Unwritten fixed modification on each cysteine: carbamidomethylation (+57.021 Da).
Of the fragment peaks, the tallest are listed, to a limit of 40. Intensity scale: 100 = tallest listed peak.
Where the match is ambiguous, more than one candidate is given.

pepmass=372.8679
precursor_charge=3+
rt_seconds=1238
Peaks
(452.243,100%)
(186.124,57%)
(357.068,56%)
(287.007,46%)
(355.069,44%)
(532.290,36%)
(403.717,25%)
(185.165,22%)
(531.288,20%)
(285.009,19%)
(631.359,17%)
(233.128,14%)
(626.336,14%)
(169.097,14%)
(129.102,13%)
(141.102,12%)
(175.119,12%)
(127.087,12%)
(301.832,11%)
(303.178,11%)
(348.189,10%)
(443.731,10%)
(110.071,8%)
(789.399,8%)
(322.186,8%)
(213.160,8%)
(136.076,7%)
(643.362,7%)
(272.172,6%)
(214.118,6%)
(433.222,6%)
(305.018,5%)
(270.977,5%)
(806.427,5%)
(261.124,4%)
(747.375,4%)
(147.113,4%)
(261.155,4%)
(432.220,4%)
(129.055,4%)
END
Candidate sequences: {"NVPYSQRPR": "99%"}
Formula: C48H77N17O14
Matched intensity: 41%
Bond coverage: 5 of 8
Neutral mass: 1115.582 Da
Assignments:
175.119	y1
272.172	y2
643.362	y5
322.186	y5++
806.427	y6
403.717	y6++
452.243	y7++
301.832	y7+++
214.118	b2
626.336	y5-NH3
789.399	y6-NH3
443.731	y7-NH3++
186.124	a2
136.076	Y immonium

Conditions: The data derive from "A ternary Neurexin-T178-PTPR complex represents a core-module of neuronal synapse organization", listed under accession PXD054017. The study covers Mus musculus and Rattus norvegicus. Enzyme: trypsin.